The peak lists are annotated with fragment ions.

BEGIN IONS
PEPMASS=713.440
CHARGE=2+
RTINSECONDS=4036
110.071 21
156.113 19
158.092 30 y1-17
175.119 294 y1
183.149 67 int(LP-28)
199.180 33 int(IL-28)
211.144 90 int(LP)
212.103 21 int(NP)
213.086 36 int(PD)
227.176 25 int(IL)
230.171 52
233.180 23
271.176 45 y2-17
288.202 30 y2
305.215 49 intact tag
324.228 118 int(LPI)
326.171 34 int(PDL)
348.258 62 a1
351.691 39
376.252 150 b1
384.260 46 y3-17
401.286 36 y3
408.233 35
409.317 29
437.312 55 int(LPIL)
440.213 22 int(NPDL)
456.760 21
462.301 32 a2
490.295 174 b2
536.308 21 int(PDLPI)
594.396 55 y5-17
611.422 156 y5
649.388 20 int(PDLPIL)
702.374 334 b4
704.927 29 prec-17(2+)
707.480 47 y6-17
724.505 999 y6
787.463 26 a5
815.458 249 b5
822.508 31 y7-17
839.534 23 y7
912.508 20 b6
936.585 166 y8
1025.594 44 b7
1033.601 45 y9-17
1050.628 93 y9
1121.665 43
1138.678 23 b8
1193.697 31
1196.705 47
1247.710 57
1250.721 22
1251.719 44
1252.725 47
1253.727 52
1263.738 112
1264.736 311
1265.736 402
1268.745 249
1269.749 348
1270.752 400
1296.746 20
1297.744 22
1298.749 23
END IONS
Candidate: (+304.21)-ANPDLPILIR [confident]
Modifications: a TMTpro tag on the N-terminus | Chemical formula: C59[13C]7H113N15[15N]2O17 | Monoisotopic mass: 1424.8676 Da | Matched intensity: 61% | Bond coverage: 9 of 9 | Species: Homo sapiens | Precursor neutral mass: 1424.865 Da | Order taken from the database: none

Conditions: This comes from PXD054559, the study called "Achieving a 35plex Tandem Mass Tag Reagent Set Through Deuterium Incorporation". The sample derives from Homo sapiens. Sample conditions: material: cells. The digestion used trypsin. MS2 fragmentation method: HCD.